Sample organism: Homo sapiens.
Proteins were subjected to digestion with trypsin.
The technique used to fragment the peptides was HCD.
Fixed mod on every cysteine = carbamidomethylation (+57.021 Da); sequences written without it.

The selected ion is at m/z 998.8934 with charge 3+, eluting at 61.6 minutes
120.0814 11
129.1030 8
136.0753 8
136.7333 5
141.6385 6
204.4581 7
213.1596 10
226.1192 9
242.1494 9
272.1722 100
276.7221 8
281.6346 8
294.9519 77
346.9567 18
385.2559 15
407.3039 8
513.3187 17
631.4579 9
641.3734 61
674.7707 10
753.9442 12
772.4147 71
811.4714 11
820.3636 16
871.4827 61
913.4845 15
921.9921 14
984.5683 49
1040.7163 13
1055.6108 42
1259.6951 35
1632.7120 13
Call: VLLWQGIGVGQLQLTEGFALVMQQLPR (good, 90%)
Modified residues: none; Molecular formula: C138H224N36O36S; Monoisotopic mass: 2993.6525 Da; Protein: Cytoplasmic dynein 2 intermediate chain 2 (DYNC2I2, Q96EX3); Residues the ladder does not order: V1-L2, L3-E16, G17-F18, P26-R27
Annotated peaks:
120.0814 11 imm F
129.1030 8 n/a
136.0753 8 n/a
136.7333 5 n/a
141.6385 6 n/a
204.4581 7 n/a
213.1596 10 b2
226.1192 9 n/a
242.1494 9 internal-QL
272.1722 100 y2
276.7221 8 n/a
281.6346 8 n/a
294.9519 77 n/a
346.9567 18 n/a
385.2559 15 y3
407.3039 8 n/a
513.3187 17 y4
631.4579 9 n/a
641.3734 61 y5
674.7707 10 n/a
753.9442 12 n/a
772.4147 71 y6
811.4714 11 n/a
820.3636 16 n/a
871.4827 61 y7
913.4845 15 n/a
921.9921 14 n/a
984.5683 49 y8
1040.7163 13 n/a
1055.6108 42 y9
1259.6951 35 y11
1632.7120 13 n/a